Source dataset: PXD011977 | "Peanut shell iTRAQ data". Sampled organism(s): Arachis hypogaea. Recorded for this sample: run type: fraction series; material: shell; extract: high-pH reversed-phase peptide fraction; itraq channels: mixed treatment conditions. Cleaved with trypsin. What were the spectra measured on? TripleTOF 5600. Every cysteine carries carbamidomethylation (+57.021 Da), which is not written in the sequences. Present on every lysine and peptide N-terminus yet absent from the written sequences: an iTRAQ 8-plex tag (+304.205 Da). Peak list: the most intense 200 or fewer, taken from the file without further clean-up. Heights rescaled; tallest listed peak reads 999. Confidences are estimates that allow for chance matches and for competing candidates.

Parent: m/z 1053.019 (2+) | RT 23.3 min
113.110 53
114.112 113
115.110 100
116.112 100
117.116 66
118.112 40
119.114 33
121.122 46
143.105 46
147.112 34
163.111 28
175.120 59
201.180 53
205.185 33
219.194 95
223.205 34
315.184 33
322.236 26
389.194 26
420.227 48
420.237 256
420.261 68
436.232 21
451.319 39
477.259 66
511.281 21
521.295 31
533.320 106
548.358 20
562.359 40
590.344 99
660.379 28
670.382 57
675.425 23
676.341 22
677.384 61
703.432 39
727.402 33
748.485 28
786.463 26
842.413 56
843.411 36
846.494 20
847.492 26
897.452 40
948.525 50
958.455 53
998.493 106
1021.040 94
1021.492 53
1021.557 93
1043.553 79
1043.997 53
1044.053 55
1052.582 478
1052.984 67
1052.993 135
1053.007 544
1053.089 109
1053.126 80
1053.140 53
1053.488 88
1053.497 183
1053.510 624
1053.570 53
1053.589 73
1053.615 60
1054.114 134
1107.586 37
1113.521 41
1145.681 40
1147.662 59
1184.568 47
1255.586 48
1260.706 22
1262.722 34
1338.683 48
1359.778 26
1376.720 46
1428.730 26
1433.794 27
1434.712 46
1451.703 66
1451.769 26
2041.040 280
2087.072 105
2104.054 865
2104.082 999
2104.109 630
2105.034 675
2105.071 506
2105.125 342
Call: DGILM[+15.9949]AADTGGSYGSTLR
P(correct): 0.99
Mods: oxidation on M5
Calculated monoisotopic mass: 2104.0413 Da
Backbone bonds with an ion: 11 of 17
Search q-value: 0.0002
Protein's organism: Arachis hypogaea
Neutral mass: 2104.023 Da
Residues the ladder does not order: G10-Y13, G14-L17
Ions assigned:
- reporter ion, 113.110
- reporter ion, 114.112
- reporter ion, 115.110
- reporter ion, 116.112
- reporter ion, 117.116
- reporter ion, 118.112
- reporter ion, 119.114
- reporter ion, 121.122
- y1, 175.120
- b1, 420.237
- b2, 477.259
- y5, 533.320
- a3, 562.359
- b3, 590.344
- b4, 703.432
- b5-CH4SO, 786.463
- y9, 897.452
- y10, 998.493
- parent-CH4SO^2+, 1021.040
- parent-CH4SO^2+ M+1, 1021.557
- parent-H2O^2+, 1043.997
- b8, 1107.586
- y11, 1113.521
- y12, 1184.568
- y13, 1255.586
- y15-CH4SO, 1451.703
- parent, 2105.071